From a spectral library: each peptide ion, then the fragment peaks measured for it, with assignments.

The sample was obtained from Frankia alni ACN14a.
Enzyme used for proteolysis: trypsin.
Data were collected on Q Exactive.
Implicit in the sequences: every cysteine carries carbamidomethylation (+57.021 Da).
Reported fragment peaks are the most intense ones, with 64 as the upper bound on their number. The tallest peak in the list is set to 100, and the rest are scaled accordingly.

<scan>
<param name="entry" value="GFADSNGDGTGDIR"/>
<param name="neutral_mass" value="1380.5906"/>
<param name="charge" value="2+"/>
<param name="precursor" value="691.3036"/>
<mz>110.07 112.09 120.08 129.10 130.09 136.08 147.11 158.09 159.08 175.12 177.08 177.10 187.07 202.08 203.07 205.10 207.11 219.11 228.13 231.11 235.11 261.16 271.18 272.17 274.10 276.13 288.20 325.04 334.14 341.22 358.17 374.13 391.16 400.23 416.26 418.27 460.25 478.20 527.63 561.29 611.28 618.32 657.34 673.31 674.33 733.35 767.39 774.32 790.37 842.41 887.38 903.45 904.41 971.45 973.43 974.44 991.45 1042.49 1088.46 1089.45 1106.47 1159.51 1160.49 1177.51</mz>
<intensity>8 2 38 10 2 7 3 2 3 32 3 95 8 7 3 82 2 3 5 7 6 6 2 3 3 19 100 2 2 2 3 2 8 21 3 5 13 2 2 3 4 57 2 15 2 16 3 3 44 6 7 2 24 6 2 3 34 6 2 7 30 2 3 18</intensity>
<assignment>"" "imm(R-NH3)" "imm(F)" "" "" "" "" "y1-NH3" "GT internal" "y1" "" "a2" "AD internal" "SN internal" "DS internal" "b2" "" "FA internal" "" "" "" "" "y2-NH3" "" "ADS internal" "b3" "y2" "" "FAD internal" "" "y7-H2O(2+)" "DSNG internal" "b4" "" "" "" "y4" "b5" "" "" "" "y6" "" "" "" "y7" "" "" "y8" "" "y9-NH3" "" "y9" "" "y10-H2O" "" "y10" "" "y11-H2O" "y11-NH3" "y11" "y12-H2O" "y12-NH3" "y12"</assignment>
</scan>
Posterior probability: 0.99

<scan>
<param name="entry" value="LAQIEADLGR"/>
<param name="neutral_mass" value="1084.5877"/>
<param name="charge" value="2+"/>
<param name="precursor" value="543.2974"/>
<mz>84.04 86.10 101.07 102.06 110.07 116.07 120.08 129.07 129.10 136.08 143.08 147.11 157.13 161.09 175.12 183.08 185.13 186.09 189.09 196.14 197.13 199.18 200.10 201.09 201.12 214.15 221.13 225.12 227.17 232.14 242.15 244.17 271.18 285.19 299.17 300.16 313.19 325.19 342.21 345.22 354.17 370.21 418.20 438.27 442.23 455.30 460.25 483.29 489.24 531.29 602.32 642.32 660.33 678.36 715.41 749.35 772.43 773.42 843.47 860.41 884.45 900.49 971.52 972.52</mz>
<intensity>11 100 46 8 7 8 29 5 8 17 7 4 60 9 23 4 54 4 7 5 15 7 16 4 5 9 8 5 5 12 27 4 6 9 6 5 32 4 9 32 4 7 16 4 33 7 12 4 28 27 36 6 52 4 8 10 27 52 6 5 9 32 9 11</intensity>
<assignment>"imm(E-H2O)" "imm(L/I)" "imm(Q)" "imm(E)" "" "" "" "" "" "" "" "" "a2" "" "y1" "EA-H2O internal" "b2" "" "" "" "" "" "AQ internal" "EA internal" "" "" "" "" "" "y2" "" "" "" "a3" "" "ADL internal" "b3" "" "" "y3" "" "" "" "" "" "" "y4" "" "" "y5" "" "y6-H2O" "y6" "" "" "" "" "y7" "" "" "y8-NH3" "" "" ""</assignment>
</scan>
Posterior probability: 0.90

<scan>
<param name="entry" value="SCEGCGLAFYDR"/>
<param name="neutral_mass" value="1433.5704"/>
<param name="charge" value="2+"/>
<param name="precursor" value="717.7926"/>
<mz>101.07 102.06 105.07 110.07 115.09 120.08 129.07 129.10 131.08 133.04 136.08 141.10 157.06 158.09 169.10 171.11 171.15 175.12 186.09 199.07 199.14 199.18 209.10 213.03 220.08 226.12 227.18 235.12 240.13 242.15 248.07 272.17 273.12 276.02 282.18 286.10 290.08 290.14 295.11 302.95 329.09 347.10 377.11 386.11 434.14 451.16 453.21 499.20 600.28 671.32 702.39 765.88 784.40 786.42 841.42 883.46 883.97 911.43 967.53 1001.45 1024.52 1058.47 1169.52 1187.52</mz>
<intensity>4 19 74 29 5 13 8 13 10 10 16 9 18 11 20 10 10 83 8 8 5 4 12 31 25 9 11 4 5 4 73 4 8 4 5 28 14 14 4 4 4 13 21 4 9 9 33 4 47 70 8 4 19 7 79 14 19 4 17 40 4 100 11 87</intensity>
<assignment>"" "imm(E)" "" "" "" "imm(F)" "" "" "" "imm(C(cam))" "imm(Y)" "" "" "y1-NH3" "" "GL internal" "" "y1" "" "" "" "" "" "" "a2" "" "" "" "" "GLA internal" "b2" "" "y2-NH3" "" "" "" "CE internal" "y2" "" "" "CEG-H2O internal" "CEG internal" "b3" "" "b4" "" "y3" "" "y4" "y5" "" "" "y6" "" "y7" "" "" "" "" "y8" "" "y9" "" "y10"</assignment>
</scan>
Posterior probability: 0.99

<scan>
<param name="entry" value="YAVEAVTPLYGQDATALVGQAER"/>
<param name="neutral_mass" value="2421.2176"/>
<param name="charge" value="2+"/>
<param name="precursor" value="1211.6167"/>
<mz>171.11 175.12 201.09 207.11 229.12 235.11 272.16 289.15 300.16 334.18 364.15 371.19 375.20 383.19 400.23 405.21 435.19 445.21 463.22 470.26 489.23 506.26 516.24 517.26 534.25 546.25 560.28 588.30 590.28 605.33 617.29 633.32 635.30 659.35 716.36 734.37 772.43 843.47 844.93 895.46 944.52 954.53 992.52 993.52 1015.55 1130.58 1258.64 1315.66 1430.72 1478.73 1591.81 1644.81 1671.84 1688.86 1745.89 1771.93 1772.90 1789.92 1791.88 1888.99 1890.95 1960.02 2022.14 2023.13</mz>
<intensity>3 6 3 3 4 12 3 4 13 9 3 10 4 4 10 4 7 4 8 5 5 8 4 3 20 4 22 5 3 4 11 8 8 9 5 6 7 7 6 3 8 4 7 7 19 9 5 32 3 16 5 3 4 100 6 2 4 38 11 11 4 4 3 9</intensity>
<assignment>"AV internal" "y1" "EA internal" "a2" "VE internal" "b2" "AVT internal" "" "AVE internal" "b3" "" "AVEA internal" "y3" "" "" "" "" "b4-H2O" "b4" "" "" "a5" "b5-H2O" "" "b5" "" "y5" "" "" "a6" "" "b6" "" "y6" "b7-H2O" "b7" "y7" "y8" "y16(2+)" "y17(2+)" "b9" "" "" "" "y10" "y11" "y12" "y13" "" "b14" "y15" "" "y16-NH3" "y16" "b17-H2O" "" "y17-NH3" "y17" "" "y18" "" "y19" "" ""</assignment>
</scan>
Posterior probability: 0.99